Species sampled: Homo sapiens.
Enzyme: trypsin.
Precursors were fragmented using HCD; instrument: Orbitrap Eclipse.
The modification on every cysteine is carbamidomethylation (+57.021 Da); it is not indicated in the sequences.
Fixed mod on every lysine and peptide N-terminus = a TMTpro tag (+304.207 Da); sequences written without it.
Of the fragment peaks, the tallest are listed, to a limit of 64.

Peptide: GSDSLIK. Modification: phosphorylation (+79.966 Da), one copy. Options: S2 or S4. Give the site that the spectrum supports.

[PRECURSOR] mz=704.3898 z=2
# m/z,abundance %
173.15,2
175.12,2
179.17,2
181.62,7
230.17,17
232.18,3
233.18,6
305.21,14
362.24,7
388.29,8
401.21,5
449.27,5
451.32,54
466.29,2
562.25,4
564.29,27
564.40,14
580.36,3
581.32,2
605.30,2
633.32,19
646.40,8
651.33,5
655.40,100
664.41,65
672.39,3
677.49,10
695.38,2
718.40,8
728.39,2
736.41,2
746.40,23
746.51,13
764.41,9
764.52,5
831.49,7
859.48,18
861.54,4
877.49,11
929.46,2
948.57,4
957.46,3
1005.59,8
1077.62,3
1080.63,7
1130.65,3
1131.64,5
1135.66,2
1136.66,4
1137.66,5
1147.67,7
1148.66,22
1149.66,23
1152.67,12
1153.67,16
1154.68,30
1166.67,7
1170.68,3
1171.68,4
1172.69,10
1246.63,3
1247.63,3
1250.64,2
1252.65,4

b2 at 449.27 and b3 at 564.29 can be explained by S4 but not by S2. The modification resides on S4; written in full, GSDS(ph)LIK.

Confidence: 0.99
Peak assignments: y1 +K 451.32, y2 +I 564.40, y3 +L 677.49, b1 +G 362.24, b2 +S 449.27, b3 +D 564.29, b6 +S(ph)LI 957.46, y4-H3PO4 746.51, y5-H3PO4 861.54, y6-H3PO4 948.57, b4-H3PO4 633.32, b5-H3PO4 746.40, b6-H3PO4 859.48, a6 929.46, parent-H3PO4++ 655.40, parent-H2O++ 695.38, whole tag 305.21